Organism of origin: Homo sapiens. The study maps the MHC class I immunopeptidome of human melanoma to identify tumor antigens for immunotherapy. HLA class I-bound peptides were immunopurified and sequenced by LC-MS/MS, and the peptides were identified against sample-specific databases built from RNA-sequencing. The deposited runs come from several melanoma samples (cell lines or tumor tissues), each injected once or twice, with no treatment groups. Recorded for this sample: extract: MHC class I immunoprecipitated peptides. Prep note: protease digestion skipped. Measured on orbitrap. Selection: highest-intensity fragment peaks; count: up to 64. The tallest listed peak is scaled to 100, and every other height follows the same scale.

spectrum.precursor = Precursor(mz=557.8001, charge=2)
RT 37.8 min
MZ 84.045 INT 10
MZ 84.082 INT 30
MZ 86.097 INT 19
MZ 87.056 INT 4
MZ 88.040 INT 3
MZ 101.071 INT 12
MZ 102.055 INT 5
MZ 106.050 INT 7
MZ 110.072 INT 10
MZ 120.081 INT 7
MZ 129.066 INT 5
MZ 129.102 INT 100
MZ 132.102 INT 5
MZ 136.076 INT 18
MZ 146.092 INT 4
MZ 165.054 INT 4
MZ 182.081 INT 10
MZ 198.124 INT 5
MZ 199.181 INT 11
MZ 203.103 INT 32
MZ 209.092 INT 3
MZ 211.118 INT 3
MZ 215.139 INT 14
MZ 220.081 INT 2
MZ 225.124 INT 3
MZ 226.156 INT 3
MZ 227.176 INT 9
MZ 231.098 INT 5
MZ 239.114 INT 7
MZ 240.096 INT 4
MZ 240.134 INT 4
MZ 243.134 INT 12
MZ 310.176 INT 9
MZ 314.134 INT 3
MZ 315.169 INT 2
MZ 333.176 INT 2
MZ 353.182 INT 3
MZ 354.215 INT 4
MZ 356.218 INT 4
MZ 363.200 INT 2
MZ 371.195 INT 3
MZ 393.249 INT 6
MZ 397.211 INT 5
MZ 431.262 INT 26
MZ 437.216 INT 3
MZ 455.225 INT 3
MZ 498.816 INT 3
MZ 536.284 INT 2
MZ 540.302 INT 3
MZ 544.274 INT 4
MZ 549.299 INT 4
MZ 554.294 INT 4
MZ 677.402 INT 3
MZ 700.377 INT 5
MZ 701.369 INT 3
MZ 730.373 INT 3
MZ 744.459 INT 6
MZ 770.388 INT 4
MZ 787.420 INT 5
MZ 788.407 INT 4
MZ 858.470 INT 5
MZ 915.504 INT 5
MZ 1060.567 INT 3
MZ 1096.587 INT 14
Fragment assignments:
Q-NH3 immonium 84.045
K-NH3 immonium 84.082
a1+ 101.071
F immonium 120.081
Y immonium 136.076
y1+ 182.081
b2-H2O+ 239.114
b2-NH3+ 240.096
y2+ 310.176
internal FSK 363.200
y3+ 397.211
b4-NH3+ 455.225
y4+ 544.274
b5-NH3+ 554.294
b6-H2O+ 700.377
b6-NH3+ 701.369
y6+ 730.373
b7-H2O+ 787.420
y7+ 858.470
b8-H2O+ 915.504
Plausible peptides:
1. QQKSVFSKY (almost certain)
Error: +3.4 ppm; Matched intensity: 29%; Backbone bonds with an ion: 6 of 8; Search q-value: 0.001; Protein: Antiviral innate immune response receptor RIG-I (RIGI, O95786); Taxon: Homo sapiens; Precursor neutral mass: 1113.586 Da; Order not shown by the fragments: S4-V5